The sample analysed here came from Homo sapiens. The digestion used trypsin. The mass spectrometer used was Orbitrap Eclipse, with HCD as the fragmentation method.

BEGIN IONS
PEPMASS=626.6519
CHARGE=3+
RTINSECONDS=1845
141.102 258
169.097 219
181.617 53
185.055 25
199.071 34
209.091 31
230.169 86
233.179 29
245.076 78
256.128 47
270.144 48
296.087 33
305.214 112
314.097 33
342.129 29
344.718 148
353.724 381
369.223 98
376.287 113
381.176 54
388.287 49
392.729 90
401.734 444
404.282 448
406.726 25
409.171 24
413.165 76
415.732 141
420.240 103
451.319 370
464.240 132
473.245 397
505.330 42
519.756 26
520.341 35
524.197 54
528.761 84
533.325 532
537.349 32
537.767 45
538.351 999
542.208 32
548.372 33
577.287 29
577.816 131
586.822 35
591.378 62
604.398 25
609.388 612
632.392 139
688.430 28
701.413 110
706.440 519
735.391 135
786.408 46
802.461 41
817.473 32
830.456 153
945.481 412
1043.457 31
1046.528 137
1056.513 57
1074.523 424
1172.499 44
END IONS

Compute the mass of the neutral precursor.
The neutral mass is 1876.934 Da, from (m/z − 1.00728) × 3.

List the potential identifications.
[+304.2071]-VEVS[+79.9663]EDEPASK[+304.2071] - secure

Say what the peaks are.
y2 538.35 | y3 609.39 | b2 533.33 | y4 706.44 | b1 404.28 | b7-H3PO4 1074.52 | b6-H3PO4 945.48 | y4++ 353.72 | y1 451.32 | internal PA-CO 141.10 | internal PA 169.10 | b5-H3PO4 830.46 | y4-H2O++ 344.72 | b3 632.39 | a1 376.29 | cleaved tag 305.21 | b4-H3PO4 701.41 | internal ED 245.08 | internal DEPA 413.17 | y3-H2O 591.38 | internal PAS 256.13 | b7 1172.50 | a2 505.33 | y2-H2O 520.34 | y5-H2O 817.47 | b6 1043.46 | internal DEP 342.13 | y4-H2O 688.43 | a3 604.40